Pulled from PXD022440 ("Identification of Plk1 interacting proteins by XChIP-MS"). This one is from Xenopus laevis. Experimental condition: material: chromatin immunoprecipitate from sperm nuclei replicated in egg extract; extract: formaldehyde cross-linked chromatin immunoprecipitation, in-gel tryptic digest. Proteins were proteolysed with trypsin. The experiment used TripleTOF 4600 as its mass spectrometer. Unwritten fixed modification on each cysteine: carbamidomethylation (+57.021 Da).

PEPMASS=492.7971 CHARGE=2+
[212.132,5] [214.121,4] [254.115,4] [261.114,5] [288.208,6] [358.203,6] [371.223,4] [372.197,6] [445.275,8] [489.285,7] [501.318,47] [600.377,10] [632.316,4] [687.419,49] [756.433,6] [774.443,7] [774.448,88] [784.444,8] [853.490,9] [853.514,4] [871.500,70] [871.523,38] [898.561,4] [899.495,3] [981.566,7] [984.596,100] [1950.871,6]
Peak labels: 214.121 -> internal VGG; 288.208 -> y2+; 501.318 -> y5+; 600.377 -> y6+; 687.419 -> y7+; 756.433 -> y8-H2O+; 774.448 -> y8+; 853.490 -> y9-H2O+; 871.500 -> y9+
Best match: LPSSVGGVLR
Reliability: very high, 99%
Chemical formula: C43H77N13O13 | Share of listed intensity explained: 56% | Order taken from the database: G6-V8, L9-R10